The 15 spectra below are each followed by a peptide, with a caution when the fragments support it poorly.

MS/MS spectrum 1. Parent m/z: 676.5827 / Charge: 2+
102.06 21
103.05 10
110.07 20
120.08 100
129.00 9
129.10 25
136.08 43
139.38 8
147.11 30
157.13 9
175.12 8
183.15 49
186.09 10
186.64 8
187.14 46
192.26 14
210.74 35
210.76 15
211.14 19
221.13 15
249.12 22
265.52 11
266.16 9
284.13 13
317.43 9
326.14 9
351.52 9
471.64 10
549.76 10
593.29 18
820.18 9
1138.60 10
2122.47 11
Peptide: unassigned
Precursor neutral mass: 1351.151 Da

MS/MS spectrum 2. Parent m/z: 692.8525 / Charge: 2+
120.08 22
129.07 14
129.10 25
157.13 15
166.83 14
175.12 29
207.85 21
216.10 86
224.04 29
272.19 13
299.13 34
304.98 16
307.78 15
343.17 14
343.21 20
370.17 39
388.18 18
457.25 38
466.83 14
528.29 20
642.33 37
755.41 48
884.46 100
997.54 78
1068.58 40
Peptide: no reliable match
Precursor neutral mass: 1383.690 Da

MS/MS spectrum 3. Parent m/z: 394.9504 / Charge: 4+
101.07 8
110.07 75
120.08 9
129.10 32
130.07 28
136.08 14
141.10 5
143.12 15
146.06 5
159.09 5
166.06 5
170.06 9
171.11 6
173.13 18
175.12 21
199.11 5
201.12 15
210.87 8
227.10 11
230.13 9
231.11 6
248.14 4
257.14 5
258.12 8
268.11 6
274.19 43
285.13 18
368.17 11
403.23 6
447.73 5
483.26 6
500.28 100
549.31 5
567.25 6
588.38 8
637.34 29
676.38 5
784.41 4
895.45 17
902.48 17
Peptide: no reliable match
Precursor neutral mass: 1575.772 Da

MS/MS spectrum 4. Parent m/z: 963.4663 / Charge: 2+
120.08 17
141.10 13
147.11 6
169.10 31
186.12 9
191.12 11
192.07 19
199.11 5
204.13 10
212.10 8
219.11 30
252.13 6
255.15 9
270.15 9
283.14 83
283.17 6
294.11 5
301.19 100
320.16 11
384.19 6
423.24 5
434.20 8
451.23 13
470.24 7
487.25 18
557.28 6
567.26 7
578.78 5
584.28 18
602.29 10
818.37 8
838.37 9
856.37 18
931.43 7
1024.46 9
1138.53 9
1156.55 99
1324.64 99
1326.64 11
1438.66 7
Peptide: unidentified
Precursor neutral mass: 1924.918 Da

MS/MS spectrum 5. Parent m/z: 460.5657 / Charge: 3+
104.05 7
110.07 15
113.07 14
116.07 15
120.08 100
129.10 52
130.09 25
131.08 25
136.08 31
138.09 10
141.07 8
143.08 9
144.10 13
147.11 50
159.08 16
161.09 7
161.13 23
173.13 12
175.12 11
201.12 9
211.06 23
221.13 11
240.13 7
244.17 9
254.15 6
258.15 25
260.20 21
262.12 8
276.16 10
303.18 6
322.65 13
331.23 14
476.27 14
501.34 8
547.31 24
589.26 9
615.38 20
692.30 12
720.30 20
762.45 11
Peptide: none found
Precursor neutral mass: 1378.675 Da

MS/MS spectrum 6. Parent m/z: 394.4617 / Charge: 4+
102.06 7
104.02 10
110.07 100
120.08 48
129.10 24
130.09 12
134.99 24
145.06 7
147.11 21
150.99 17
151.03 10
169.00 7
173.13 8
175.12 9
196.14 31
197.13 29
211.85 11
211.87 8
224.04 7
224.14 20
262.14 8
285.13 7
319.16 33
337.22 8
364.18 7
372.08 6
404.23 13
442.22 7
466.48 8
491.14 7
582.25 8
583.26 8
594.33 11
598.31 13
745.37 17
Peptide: no reliable match
Precursor neutral mass: 1573.818 Da

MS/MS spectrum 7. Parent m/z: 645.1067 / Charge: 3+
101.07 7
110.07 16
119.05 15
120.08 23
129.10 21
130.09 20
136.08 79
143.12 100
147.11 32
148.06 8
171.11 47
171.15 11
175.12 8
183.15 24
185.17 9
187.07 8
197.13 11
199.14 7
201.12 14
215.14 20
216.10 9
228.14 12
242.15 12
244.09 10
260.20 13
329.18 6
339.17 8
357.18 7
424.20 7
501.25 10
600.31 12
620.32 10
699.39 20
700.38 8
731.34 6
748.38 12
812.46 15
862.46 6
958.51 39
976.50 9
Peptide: no confident match
Precursor neutral mass: 1932.298 Da

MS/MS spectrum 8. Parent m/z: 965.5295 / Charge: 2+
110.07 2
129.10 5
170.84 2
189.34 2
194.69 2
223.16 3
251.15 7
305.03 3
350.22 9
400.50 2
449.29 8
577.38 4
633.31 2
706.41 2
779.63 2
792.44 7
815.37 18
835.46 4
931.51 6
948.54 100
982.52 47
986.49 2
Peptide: unknown
Precursor neutral mass: 1929.044 Da

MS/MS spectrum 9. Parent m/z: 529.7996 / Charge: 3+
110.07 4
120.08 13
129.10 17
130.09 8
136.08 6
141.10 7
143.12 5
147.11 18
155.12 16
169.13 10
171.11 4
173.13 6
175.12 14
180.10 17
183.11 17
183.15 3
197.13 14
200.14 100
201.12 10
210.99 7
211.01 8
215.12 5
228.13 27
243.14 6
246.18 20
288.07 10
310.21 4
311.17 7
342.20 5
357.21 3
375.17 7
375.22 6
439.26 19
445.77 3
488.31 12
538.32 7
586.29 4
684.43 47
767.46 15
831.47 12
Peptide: unidentified
Precursor neutral mass: 1586.377 Da

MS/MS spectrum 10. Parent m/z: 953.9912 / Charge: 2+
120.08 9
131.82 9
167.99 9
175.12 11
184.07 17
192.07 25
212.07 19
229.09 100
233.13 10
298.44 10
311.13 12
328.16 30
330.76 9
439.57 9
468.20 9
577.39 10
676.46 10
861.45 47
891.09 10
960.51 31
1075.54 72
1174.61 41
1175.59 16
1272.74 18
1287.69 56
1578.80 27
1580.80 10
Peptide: no reliable match
Precursor neutral mass: 1905.968 Da

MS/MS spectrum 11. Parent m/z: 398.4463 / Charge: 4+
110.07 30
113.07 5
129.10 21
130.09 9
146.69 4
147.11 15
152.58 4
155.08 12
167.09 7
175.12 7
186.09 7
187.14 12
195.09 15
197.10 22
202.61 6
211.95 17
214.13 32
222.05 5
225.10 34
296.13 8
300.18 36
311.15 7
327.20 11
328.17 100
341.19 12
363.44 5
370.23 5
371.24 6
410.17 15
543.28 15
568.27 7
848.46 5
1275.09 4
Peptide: no peptide assigned
Precursor neutral mass: 1589.756 Da

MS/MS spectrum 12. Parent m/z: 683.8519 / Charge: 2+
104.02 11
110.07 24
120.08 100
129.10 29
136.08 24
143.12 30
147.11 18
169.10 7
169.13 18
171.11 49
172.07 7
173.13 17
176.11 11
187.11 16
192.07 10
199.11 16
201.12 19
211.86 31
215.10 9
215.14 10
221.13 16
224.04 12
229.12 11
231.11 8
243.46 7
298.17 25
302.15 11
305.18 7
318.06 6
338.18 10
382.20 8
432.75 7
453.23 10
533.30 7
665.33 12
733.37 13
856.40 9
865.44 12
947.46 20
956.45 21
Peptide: none found
Precursor neutral mass: 1365.689 Da

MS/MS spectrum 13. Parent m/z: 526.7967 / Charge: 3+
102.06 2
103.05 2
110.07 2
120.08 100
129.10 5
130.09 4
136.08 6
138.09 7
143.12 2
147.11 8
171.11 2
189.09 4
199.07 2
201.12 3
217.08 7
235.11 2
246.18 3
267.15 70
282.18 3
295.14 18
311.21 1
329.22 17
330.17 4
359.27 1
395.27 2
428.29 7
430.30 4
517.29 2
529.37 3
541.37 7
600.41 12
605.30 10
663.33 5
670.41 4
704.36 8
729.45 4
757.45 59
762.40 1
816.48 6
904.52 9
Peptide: none found
Precursor neutral mass: 1577.368 Da

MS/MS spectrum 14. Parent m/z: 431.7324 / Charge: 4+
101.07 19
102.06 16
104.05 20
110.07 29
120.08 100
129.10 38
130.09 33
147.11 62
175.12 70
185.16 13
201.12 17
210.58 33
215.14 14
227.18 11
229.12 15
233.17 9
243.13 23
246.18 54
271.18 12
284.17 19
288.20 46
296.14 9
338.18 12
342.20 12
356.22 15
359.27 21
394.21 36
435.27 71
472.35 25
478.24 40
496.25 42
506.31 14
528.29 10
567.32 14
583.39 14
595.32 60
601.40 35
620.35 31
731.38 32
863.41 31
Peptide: RKQDFGMIQNAFIR [firm]
Precursor neutral mass: 1722.900 Da
Annotated peaks:
* 101.07 = imm(Q)
* 104.05 = imm(M)
* 120.08 = imm(F)
* 175.12 = y1+
* 271.18 = y2-NH3+
* 288.20 = y2+
* 338.18 = b5++
* 435.27 = y3+
* 506.31 = y4+
* 528.29 = b4+
* 620.35 = y5+
* 731.38 = y6-NH3+
* 863.41 = b7+

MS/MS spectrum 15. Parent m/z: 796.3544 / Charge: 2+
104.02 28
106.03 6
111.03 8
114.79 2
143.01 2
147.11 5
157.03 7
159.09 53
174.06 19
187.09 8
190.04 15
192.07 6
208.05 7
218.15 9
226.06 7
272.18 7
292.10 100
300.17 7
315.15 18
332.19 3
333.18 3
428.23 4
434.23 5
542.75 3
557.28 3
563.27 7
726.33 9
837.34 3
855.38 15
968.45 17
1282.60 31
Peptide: no confident match
Precursor neutral mass: 1590.694 Da

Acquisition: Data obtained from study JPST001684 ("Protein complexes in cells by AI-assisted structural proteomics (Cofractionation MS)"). The biological source of the sample is Bacillus subtilis subsp. subtilis str. 168. Proteins were cut into peptides with trypsin. The mass spectrometer used for acquisition was Q Exactive.